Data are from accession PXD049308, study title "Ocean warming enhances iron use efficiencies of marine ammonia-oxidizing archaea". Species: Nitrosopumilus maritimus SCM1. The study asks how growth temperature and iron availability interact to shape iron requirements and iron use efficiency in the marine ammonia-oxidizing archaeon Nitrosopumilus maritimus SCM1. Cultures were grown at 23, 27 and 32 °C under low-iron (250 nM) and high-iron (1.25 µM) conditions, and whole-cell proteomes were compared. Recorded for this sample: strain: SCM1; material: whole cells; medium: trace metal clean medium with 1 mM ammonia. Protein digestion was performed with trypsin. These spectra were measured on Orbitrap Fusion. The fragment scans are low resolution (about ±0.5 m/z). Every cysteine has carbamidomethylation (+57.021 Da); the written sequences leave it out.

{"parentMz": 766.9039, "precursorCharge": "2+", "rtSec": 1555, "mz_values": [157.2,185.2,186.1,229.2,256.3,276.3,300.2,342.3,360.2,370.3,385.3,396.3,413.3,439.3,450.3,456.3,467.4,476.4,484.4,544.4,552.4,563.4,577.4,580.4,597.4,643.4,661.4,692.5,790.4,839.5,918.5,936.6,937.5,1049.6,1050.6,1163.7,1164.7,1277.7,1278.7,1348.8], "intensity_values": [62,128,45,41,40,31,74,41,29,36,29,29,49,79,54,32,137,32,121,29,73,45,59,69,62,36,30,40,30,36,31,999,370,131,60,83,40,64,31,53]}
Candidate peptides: {"IAANNLPFDTTVEK": 0.99}
Mods: none
Precursor mass error: +3.3 ppm
Observed mass: 1531.793 Da
Residues the ladder does not order: I1-A2, T11-V12, E13-K14
Interpreted peaks:
- a_2, 157.2
- b_2, 185.2
- b_3, 256.3
- y_2, 276.3
- a_4, 342.3
- b_4, 370.3
- a_5, 456.3
- b_5-NH3, 467.4
- y_4, 476.4
- b_5, 484.4
- y_5, 577.4
- b_6-NH3, 580.4
- b_6, 597.4
- y_6, 692.5
- y_7, 839.5
- y_8-H2O, 918.5
- y_8, 936.6
- y_8 iso1, 937.5
- y_9, 1049.6
- y_9 iso1, 1050.6
- y_10, 1163.7
- y_10 iso1, 1164.7
- y_11, 1277.7
- y_11 iso1, 1278.7
- y_12, 1348.8